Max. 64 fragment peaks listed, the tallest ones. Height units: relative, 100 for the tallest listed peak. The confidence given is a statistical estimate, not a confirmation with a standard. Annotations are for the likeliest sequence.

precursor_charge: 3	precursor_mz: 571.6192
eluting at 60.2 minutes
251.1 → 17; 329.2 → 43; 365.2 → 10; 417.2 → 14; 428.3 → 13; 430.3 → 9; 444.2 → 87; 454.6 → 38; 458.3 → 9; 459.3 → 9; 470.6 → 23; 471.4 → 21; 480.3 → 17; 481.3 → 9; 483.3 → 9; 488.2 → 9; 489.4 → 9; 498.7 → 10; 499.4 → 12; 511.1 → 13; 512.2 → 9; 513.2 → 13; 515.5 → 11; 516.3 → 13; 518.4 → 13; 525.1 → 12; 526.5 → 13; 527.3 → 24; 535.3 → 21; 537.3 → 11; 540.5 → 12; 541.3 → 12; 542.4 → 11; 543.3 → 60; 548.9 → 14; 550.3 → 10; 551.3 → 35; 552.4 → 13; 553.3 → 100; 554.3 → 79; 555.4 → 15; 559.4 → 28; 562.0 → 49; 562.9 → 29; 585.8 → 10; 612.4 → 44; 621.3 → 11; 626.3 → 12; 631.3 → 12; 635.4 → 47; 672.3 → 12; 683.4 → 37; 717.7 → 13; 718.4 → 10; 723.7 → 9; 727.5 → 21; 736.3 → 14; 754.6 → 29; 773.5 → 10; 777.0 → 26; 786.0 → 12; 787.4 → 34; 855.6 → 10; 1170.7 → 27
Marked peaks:
y3 +PGR	329.2
y4 +D	444.2
y5 +V	543.3
y6 +E	672.3
y7 +D	787.4
y9++ +TA	480.3
y11++ +AA	551.3
y15++	736.3
y16++ +V	786.0
b6	499.4
b7 +L	612.4
b8 +A	683.4
b9 +A	754.6
b10 +T	855.6
b13 +ADE	1170.7
b13++	585.8
b14++ +V	635.4
b14-H2O++	626.3
b5 or b10++	428.3
Peptide matches:
1) AAVADALAATADEVDPGR 0.99
Modifications: none
Calculated mass: 1711.8377 Da
Precursor mass error: -1.1 ppm
Explained intensity: 40%
Bonds covered: 12 of 17
Precursor neutral mass: 1711.836 Da
Residues whose order the peaks leave open: A4-A6, P16-R18

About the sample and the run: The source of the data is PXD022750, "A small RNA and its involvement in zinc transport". Origin (species): Haloferax volcanii. The study characterises the small RNA s479 of the halophilic archaeon Haloferax volcanii by comparing a s479 deletion strain with the wild type. Triplicate cultures of each strain were split into cytosolic and membrane fractions, and each fraction was analysed by label-free GeLC-MS/MS to find proteins under s479 control. Recorded for this sample: strain: H66; genotype: wild type; material: cells; extract: cytosolic fraction; medium: Hv-Ca medium with uracil; time: exponential phase (OD650 0.6-0.74). Protease used: trypsin. Instrument = LTQ Orbitrap Velos; fragmentation = CID. Expect fragment mass errors of up to 0.5 m/z.